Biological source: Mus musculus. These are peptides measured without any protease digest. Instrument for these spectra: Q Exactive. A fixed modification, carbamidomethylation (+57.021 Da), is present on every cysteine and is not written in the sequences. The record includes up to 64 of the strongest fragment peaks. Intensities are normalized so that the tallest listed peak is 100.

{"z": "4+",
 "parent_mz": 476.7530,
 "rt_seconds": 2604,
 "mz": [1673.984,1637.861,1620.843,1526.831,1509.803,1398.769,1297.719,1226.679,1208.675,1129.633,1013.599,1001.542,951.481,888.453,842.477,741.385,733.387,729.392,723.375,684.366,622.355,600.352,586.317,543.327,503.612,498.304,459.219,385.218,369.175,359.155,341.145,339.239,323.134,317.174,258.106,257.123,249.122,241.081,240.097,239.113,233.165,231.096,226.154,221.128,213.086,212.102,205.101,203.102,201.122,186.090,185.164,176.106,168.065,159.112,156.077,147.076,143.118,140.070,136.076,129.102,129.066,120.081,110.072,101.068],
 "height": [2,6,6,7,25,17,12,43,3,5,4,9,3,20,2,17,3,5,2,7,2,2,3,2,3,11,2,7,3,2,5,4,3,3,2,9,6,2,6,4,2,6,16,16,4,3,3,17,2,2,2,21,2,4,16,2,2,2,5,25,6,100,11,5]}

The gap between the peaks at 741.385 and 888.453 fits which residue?
For a gap of 147.068, the match is phenylalanine (F), with residue mass 147.068.

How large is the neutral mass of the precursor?
1902.983 Da. Working: subtract the proton mass 1.00728 from the m/z, then multiply by 4.

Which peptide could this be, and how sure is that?
FTEQTAPKIFGGEIKTH (prob. 0.99)

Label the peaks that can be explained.
* 110.072 = immonium H
* 120.081 = immonium F
* 129.066 = y2++
* 156.077 = y1+
* 203.102 = internal TE-CO
* 213.086 = internal TE-H2O
* 221.128 = a2+
* 226.154 = internal PK
* 231.096 = internal TE
* 239.113 = y2-H2O+
* 240.097 = internal EQ-H2O
* 249.122 = b2+
* 257.123 = y2+
* 258.106 = internal EQ
* 339.239 = internal PKI
* 341.145 = internal TEQ-H2O
* 359.155 = internal TEQ
* 385.218 = y3+
* 498.304 = y4+
* 543.327 = internal PKIFG
* 586.317 = y16+++
* 600.352 = internal PKIFGG
* 684.366 = y6+
* 723.375 = y7-H2O+
* 741.385 = y7+
* 888.453 = y8+
* 1001.542 = y9+
* 1129.633 = y10+
* 1208.675 = y11-H2O+
* 1226.679 = y11+
* 1297.719 = y12+
* 1398.769 = y13+
* 1509.803 = y14-NH3+
* 1526.831 = y14+
* 1637.861 = y15-H2O+

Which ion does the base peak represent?
m/z 120.081, ion immonium F, the immonium ion of phenylalanine.

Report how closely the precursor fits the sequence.
The error is -0.6 ppm, given a calculated m/z of 476.7533.

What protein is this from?
Protein disulfide-isomerase (P4hb, P09103), residues 242 to 258.